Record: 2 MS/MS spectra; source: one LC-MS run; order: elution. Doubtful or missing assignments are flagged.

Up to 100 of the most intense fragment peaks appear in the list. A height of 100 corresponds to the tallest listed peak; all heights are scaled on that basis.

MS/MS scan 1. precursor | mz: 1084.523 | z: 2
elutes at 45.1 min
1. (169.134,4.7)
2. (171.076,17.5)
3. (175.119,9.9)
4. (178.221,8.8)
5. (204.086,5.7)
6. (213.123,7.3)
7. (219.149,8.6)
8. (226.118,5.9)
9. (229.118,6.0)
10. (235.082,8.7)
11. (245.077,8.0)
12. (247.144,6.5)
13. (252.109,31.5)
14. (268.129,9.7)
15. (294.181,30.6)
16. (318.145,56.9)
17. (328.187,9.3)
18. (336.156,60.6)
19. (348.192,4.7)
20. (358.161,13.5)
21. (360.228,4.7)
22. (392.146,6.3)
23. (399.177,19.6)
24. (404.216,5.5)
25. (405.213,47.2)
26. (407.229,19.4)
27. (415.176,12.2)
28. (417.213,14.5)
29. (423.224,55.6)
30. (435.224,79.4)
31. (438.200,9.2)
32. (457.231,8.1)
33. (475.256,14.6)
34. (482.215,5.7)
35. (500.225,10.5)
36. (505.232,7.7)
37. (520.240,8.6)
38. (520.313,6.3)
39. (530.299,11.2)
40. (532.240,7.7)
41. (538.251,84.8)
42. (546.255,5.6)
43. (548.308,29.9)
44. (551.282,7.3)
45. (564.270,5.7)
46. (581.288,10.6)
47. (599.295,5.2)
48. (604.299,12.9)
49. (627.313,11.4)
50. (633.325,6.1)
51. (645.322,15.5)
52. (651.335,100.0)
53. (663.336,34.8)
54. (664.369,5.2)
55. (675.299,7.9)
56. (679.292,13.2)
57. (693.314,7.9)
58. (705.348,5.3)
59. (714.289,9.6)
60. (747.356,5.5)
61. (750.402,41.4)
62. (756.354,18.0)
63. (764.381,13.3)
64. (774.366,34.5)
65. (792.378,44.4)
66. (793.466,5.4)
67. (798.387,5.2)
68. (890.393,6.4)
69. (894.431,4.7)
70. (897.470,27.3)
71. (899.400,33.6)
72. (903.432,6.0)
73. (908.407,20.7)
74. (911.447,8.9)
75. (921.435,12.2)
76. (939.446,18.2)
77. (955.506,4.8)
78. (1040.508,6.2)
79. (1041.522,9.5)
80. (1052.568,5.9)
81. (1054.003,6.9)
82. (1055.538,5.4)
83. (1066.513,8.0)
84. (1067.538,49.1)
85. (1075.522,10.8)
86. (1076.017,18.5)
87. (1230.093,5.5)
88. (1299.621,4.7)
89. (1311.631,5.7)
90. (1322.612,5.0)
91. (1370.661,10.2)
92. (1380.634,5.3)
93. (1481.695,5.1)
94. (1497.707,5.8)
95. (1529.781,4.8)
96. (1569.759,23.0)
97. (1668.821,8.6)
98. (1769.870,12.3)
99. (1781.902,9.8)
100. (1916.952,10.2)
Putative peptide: none found
Precursor neutral mass: 2167.031 Da

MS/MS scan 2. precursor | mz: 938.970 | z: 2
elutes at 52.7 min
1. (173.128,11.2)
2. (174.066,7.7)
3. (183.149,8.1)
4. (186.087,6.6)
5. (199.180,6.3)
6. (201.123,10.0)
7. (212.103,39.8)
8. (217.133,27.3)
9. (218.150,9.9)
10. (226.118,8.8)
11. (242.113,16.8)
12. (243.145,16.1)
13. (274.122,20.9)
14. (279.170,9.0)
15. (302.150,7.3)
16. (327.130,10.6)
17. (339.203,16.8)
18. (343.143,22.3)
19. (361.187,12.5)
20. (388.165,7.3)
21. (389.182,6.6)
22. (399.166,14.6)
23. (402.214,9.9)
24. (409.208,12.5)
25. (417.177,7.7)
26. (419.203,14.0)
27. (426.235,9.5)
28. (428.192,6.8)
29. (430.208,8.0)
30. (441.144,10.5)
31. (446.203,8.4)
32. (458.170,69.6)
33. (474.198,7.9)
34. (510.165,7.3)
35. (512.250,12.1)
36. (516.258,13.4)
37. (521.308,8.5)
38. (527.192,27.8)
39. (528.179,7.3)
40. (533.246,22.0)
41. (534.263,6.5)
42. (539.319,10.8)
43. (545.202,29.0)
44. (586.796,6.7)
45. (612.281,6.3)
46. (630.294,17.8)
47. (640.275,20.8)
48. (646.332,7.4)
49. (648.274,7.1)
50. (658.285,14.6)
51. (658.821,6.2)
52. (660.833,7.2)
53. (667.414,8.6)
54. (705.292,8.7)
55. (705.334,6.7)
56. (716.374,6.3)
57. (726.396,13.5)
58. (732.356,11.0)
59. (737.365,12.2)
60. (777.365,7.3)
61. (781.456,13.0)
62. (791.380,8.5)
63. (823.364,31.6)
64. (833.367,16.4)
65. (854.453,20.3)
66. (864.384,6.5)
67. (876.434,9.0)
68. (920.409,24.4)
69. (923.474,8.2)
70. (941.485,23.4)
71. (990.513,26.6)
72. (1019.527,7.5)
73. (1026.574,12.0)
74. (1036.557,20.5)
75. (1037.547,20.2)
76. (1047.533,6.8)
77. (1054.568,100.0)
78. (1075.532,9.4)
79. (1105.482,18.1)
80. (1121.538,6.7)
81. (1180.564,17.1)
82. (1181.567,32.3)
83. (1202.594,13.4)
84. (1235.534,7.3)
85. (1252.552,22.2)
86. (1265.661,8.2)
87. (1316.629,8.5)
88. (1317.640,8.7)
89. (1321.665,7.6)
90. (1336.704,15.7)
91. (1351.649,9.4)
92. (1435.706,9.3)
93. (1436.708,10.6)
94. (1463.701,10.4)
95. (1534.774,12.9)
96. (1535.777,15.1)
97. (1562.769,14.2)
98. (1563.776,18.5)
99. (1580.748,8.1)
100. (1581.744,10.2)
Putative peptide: LC[Carbamidomethyl]NKPIQSLPNMDSIF
Confidence: 99%
Monoisotopic mass: 1875.9223 Da
Matched intensity: 35%
Precursor neutral mass: 1875.925 Da
Peptide ends: one end was not made by the enzyme
What each peak is: 274.122 = b2; 279.170 = y2; 339.203 = PIQ internal; 343.143 = PNM internal; 388.165 = b3; 426.235 = PIQS internal; 458.170 = PNMD internal; 516.258 = b4; 539.319 = PIQSL internal; 545.202 = PNMDS internal; 658.285 = PNMDSI internal; 726.396 = b6; 823.364 = y7; 854.453 = b7; 923.474 = b8-H2O; 941.485 = b8; 1026.574 = a9; 1036.557 = b9-H2O; 1037.547 = b9-NH3; 1054.568 = b9; 1265.661 = b11; 1580.748 = b14-H2O; 1581.744 = b14-NH3

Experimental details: The specimen is from Homo sapiens. Peptides were generated by digestion with trypsin. MS/MS on Orbitrap Fusion Lumos, fragmentation by HCD.